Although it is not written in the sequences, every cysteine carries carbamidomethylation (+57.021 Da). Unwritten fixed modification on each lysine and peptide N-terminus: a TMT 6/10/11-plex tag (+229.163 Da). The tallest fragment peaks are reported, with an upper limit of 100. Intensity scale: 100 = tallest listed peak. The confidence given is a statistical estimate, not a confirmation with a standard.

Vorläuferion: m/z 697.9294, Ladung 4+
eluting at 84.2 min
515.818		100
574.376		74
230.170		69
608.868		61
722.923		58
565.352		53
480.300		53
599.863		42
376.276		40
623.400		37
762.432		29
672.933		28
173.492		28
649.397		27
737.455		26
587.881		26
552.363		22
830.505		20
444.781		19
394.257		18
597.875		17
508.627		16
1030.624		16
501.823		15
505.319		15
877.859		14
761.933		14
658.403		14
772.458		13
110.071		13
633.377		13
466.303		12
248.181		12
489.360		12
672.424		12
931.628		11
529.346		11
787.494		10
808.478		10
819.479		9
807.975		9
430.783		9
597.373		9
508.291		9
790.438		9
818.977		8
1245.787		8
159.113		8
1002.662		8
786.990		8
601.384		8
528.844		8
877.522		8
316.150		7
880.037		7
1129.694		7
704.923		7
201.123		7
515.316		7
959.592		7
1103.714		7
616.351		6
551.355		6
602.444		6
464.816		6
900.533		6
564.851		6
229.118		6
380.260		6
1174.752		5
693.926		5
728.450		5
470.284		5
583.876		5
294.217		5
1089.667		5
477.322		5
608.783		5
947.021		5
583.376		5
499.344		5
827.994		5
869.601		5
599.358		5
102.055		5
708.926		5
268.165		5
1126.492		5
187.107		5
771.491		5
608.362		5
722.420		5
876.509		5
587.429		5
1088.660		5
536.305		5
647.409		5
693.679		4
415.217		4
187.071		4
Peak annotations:
mz,ion
376.276,y1
477.322,y2
574.376,y3
931.628,y4
1002.662,y5
1103.714,y6
552.363,y6(2+)
1174.752,y7
587.881,y7(2+)
1245.787,y8
623.400,y8(2+)
672.933,y9(2+)
737.455,y10(2+)
786.990,y11(2+)
830.505,y12(2+)
880.037,y13(2+)
587.429,b1
294.217,b1(2+)
394.257,b3(2+)
444.781,b4(2+)
959.592,b5
480.300,b5(2+)
1030.624,b6
515.818,b6(2+)
1129.694,b7
565.352,b7(2+)
608.868,b8(2+)
658.403,b9(2+)
722.923,b10(2+)
772.458,b11(2+)
807.975,b12(2+)
728.450,y10-18(2+)
599.863,b8-18(2+)
649.397,b9-18(2+)
159.113,internal VS-28
187.107,internal VS
201.123,internal VE-28
229.118,internal VE
316.150,internal SVE
415.217,internal VSVE
601.384,internal ATAK
102.055,imm(E)
230.170,tag ion
787.494,y11(2+) isotope
808.478,b12(2+) isotope
Suggested sequence: KAETAAVSVEVAATAKPTK, probability 0.99
Modified residues: only the fixed ones | Formula: C113[13C]16H222N26[15N]4O36 | Monoisotopic mass: 2787.6881 Da | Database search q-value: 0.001 | Precursor neutral mass: 2787.688 Da | Residues whose order the peaks leave open: A2-E3

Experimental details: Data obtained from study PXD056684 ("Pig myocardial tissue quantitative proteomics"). This sample is of Sus scrofa domesticus origin. Conditions of this sample: strain: Large White; material: myocardial tissue. Peptides were generated by digestion with trypsin. Instrument: Orbitrap Fusion; fragmentation: HCD.